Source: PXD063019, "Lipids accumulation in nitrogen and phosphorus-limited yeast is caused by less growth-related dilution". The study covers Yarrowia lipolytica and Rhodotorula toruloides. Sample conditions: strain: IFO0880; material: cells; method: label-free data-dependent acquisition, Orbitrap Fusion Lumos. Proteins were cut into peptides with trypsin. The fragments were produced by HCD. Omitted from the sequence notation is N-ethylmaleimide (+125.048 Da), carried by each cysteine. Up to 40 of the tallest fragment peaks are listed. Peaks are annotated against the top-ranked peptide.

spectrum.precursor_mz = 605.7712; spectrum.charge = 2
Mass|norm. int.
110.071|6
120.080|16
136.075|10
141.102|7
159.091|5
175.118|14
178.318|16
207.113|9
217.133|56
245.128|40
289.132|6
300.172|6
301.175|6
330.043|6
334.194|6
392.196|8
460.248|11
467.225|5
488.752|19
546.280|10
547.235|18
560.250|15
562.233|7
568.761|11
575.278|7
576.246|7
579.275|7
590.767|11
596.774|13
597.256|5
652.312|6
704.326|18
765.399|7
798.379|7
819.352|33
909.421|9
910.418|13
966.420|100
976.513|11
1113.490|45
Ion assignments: 175.118 (y1) | 460.248 (y4) | 575.278 (y5) | 704.326 (y6) | 819.352 (y7) | 966.420 (y8) | 1113.490 (y9) | 245.128 (b2) | 392.196 (b3) | 217.133 (a2) | 596.774 (parent-18(2+)) | 597.256 (parent-17(2+)) | 120.080 (Imm-F)
Plausible peptides:
- PFFDEDEVGR, 0.99
Elemental formula: C54H75N13O19 | Calculated mass: 1209.5302 Da | Bond coverage: 7 of 9 | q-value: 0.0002 | Neutral mass: 1209.528 Da | Residues whose order the peaks leave open: E7-G9